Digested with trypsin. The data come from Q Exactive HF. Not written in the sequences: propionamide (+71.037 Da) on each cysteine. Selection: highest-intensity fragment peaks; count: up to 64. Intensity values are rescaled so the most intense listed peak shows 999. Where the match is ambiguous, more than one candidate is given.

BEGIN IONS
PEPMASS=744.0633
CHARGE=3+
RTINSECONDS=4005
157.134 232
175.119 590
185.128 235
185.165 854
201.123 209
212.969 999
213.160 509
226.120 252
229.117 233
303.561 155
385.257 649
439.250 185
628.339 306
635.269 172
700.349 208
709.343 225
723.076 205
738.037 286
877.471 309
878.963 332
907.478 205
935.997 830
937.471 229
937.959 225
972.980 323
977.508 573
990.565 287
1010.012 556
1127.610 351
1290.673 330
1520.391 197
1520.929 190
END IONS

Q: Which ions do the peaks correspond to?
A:
ion	m/z
y1 +R	175.119
y3 +PL	385.257
y7	877.471
y7^2	439.250
y8 +L	990.565
y9 +H	1127.610
y10 +Y	1290.673
y14^2	878.963
y15^2 +G	907.478
y16^2 +G	935.997
b2 +LV	213.160
a2	185.165
internal LD-CO	201.123
internal PQ	226.120
internal LD	229.117

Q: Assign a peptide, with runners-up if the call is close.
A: LVM(ox)GGPQQLYHLDTYIPLR, 99%